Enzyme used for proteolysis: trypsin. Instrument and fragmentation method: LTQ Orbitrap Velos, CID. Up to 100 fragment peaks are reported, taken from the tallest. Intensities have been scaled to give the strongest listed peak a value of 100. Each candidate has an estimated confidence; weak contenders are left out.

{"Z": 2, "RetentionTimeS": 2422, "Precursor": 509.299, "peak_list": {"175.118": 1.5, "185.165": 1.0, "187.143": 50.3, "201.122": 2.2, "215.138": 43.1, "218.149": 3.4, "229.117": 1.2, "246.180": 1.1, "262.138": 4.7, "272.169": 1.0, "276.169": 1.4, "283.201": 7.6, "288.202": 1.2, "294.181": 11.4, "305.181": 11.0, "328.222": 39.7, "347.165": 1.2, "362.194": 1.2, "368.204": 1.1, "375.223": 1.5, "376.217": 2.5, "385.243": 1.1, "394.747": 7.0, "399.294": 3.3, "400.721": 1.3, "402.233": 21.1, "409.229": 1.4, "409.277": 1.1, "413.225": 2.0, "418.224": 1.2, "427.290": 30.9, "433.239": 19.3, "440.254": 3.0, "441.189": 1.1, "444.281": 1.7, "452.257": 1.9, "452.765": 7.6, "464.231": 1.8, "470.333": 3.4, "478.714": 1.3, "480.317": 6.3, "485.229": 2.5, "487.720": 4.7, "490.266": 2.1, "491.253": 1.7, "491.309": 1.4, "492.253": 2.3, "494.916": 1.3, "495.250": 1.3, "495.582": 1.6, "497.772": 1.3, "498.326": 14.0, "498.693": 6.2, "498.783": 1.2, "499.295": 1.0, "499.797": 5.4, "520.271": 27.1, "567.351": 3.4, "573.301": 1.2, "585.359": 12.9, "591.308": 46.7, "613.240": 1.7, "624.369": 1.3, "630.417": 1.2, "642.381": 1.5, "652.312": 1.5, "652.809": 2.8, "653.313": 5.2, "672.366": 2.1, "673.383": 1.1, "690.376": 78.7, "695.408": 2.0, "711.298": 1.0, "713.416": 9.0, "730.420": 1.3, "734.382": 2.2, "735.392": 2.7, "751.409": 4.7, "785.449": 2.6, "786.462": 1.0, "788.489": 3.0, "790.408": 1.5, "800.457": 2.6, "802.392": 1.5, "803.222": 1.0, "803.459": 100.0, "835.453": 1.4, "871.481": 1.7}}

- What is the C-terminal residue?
  Lysine, i.e. K.

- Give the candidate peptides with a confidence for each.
  TLIVASGASAK
Reliability: confident, 99%

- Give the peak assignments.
  803.459 -> y9+; 690.376 -> y8+; 187.143 -> a2+; 591.308 -> y7+; 215.138 -> b2+; 328.222 -> b3+; 427.290 -> b4+; 520.271 -> y6+; 402.233 -> y9++; 433.239 -> y5+; 498.326 -> b5+; 585.359 -> b6+; 305.181 -> y3+; 713.416 -> b8+; 480.317 -> b5-H2O+; 218.149 -> y2+; 567.351 -> b6-H2O+; 470.333 -> a5+; 399.294 -> a4+; 785.449 -> y9-H2O+; 376.217 -> y4+; 201.122 -> y2-NH3+; 672.366 -> y8-H2O+; 695.408 -> b8-H2O+; 871.481 -> b10+; 642.381 -> b7+; 624.369 -> b7-H2O+; 573.301 -> y7-H2O+; 409.277 -> b4-H2O+

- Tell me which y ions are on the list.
  y2, y3, y4, y5, y6, y7, y8 and y9.

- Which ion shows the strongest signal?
  The annotation at m/z 803.459 is y9+, which stands for the last 9 residues (IVASGASAK), charge 1+.